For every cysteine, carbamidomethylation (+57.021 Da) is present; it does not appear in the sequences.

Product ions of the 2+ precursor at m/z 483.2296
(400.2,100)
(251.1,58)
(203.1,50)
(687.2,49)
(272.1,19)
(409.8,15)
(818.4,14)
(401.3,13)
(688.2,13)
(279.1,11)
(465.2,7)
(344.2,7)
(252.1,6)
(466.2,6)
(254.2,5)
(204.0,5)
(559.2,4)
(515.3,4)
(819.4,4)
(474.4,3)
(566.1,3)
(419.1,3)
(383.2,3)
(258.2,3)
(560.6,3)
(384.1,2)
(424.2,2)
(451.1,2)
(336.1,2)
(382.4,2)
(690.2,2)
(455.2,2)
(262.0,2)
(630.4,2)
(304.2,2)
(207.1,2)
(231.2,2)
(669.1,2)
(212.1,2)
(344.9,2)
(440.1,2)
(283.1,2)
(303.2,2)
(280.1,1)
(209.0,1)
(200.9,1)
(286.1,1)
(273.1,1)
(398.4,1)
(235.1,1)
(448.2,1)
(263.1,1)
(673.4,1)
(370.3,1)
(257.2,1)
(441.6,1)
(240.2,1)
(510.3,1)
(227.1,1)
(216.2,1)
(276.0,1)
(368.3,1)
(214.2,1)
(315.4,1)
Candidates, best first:
- FMGDDPRK: confident, 99%
Modifications: none
Formula: C41H64N12O13S
Error: +1.0 ppm
Share of listed intensity explained: 64%
Backbone bonds with an ion: 5 of 7
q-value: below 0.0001
Order not shown by the fragments: P6-K8
Fragment matches:
(400.2,100) y3
(251.1,58) a2
(203.1,50) none
(687.2,49) y6
(272.1,19) none
(409.8,15) y7^2
(818.4,14) y7
(401.3,13) y3+i
(688.2,13) y6+i
(279.1,11) b2
(465.2,7) none
(344.2,7) y6^2
(252.1,6) none
(466.2,6) none
(254.2,5) none
(204.0,5) none
(559.2,4) none
(515.3,4) y4
(819.4,4) none
(474.4,3) prec-H2O^2
(566.1,3) b5
(419.1,3) none
(383.2,3) y3-NH3
(258.2,3) y4^2
(560.6,3) none
(384.1,2) none
(424.2,2) none
(451.1,2) b4
(336.1,2) b3
(382.4,2) none
(690.2,2) none
(455.2,2) none
(262.0,2) none
(630.4,2) y5
(304.2,2) none
(207.1,2) none
(231.2,2) none
(669.1,2) none
(212.1,2) none
(344.9,2) none
(440.1,2) none
(283.1,2) none
(303.2,2) none
(280.1,1) none
(209.0,1) none
(200.9,1) none
(286.1,1) none
(273.1,1) none
(398.4,1) none
(235.1,1) none
(448.2,1) none
(263.1,1) none
(673.4,1) none
(370.3,1) none
(257.2,1) none
(441.6,1) none
(240.2,1) none
(510.3,1) none
(227.1,1) none
(216.2,1) none
(276.0,1) none
(368.3,1) none
(214.2,1) none
(315.4,1) none

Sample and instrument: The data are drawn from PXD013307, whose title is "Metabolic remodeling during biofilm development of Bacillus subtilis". Sample: Bacillus subtilis subsp. subtilis NCIB 3610 = ATCC 6051 = DSM 10. The enzyme used for digestion was trypsin. Fragmentation by HCD. Expect fragment mass errors of up to 0.5 m/z.